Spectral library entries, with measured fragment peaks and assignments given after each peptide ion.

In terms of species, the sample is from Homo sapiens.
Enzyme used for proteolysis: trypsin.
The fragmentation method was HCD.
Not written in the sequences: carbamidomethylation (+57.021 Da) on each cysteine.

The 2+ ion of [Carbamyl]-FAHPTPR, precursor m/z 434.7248
120.081 49 imm. F
129.102 23
130.086 14
136.076 16
138.066 14
143.118 12
147.113 15
158.093 29 y1-NH3
163.087 106 a1
166.061 17
175.119 278 y1
181.109 59 int(AH-CO)
191.082 86 b1
191.118 20
192.077 32
195.087 14
209.103 103 int(AH)
212.139 18
214.119 11
219.113 12
233.165 91
235.119 31 int(HP)
235.640 33 y4^2
237.098 12
255.145 135 y2-NH3
261.160 41
262.119 17 b2
271.177 49
272.172 74 y2
288.204 11
295.165 26 y5-H2O^2
304.169 185 y5^2
312.181 14
327.688 15
328.176 13
329.194 14
338.162 28
339.688 32 y6^2
354.156 16
356.172 92
356.193 17 y3-NH3
371.182 34 a3
373.220 40 y3
382.151 18
383.204 26
399.177 25 b3
400.234 39
408.234 14
409.219 18
413.222 35
418.245 57
426.214 11 prec-NH3^2
426.246 143
452.262 172 y4-H2O
453.245 13 y4-NH3
470.272 999 y4
526.310 10
583.330 18
607.331 127 y5
654.368 41
678.369 47 y6
731.405 24
Posterior probability: 99%

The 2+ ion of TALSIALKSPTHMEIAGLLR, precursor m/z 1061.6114
129.103 74
145.098 38 a2
173.093 99 b2
175.120 77 y1
201.125 42 int(LS)
241.156 29
242.187 29 int(LK)
254.152 24 int(ALS-H2O)
272.161 56 int(ALS)
286.177 82 b3
337.188 69
354.239 25
355.199 287 b4-H2O
357.214 40
367.235 45
373.209 153 b4
385.245 57 int(ALSI)
408.225 95
426.236 190
440.289 28
444.247 63
450.273 60
458.305 82 y4
468.284 148 b5-H2O
486.294 58 b5
494.300 36
512.318 25 y5-NH3
521.310 147
529.343 97 y5
539.321 356 b6-H2O
557.332 234 b6
625.398 24
634.397 30
642.431 115 y6
652.406 127 b7-H2O
662.859 34 y12^2
670.415 93 b7
726.905 89 y13^2
771.474 57 y7
783.447 99 y14^2
798.511 48 b8
818.965 107 y15^2
819.468 123 y15^2 M+1
849.519 35
867.534 45 b9-H2O
875.509 43 y16^2
885.543 310 b9
902.515 56 y8
919.023 68 y17^2
975.566 55 y18^2
1039.587 100
1052.612 104 prec-H2O^2
1053.104 150 prec-NH3^2
1140.625 44 y10
1220.685 43
1237.677 745 y11
1306.699 54 y12-H2O
1324.709 999 y12
1452.804 426 y13
1480.790 28 b14
1565.890 196 y14
1593.884 23 b15
1636.927 199 y15
1837.043 25 y17
Posterior probability: 99%

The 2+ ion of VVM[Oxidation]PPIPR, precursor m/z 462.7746
120.049 13
125.072 13
136.077 26
166.088 60
167.057 10
171.151 201 a2
175.121 12 y1
181.098 22
183.150 13
199.146 215 b2
212.141 10
217.102 31 int(M[Oxidation]P-CO)
230.086 14
241.660 34 y4^2
245.097 18 int(M[Oxidation]P)
247.113 37 int(VM[Oxidation])
249.162 18
255.147 22 y2-NH3
272.174 61 y2
275.108 65
282.183 40 b3-CH4SO
290.187 106 y5^2
308.199 25 int(PPI)
331.705 161 y6-CH4SO^2
346.183 131 b3
354.698 14
359.031 113
363.705 113 y6^2
381.242 11
385.258 16 y3
423.262 22
429.092 37
430.775 92 prec-CH4SO^2
482.313 222 y4
519.331 16
561.359 13
562.341 36 y5-NH3
579.366 999 y5
635.378 12
662.404 97 y6-CH4SO
690.360 12
726.402 217 y6
785.418 12
825.476 13 y7
Posterior probability: 99%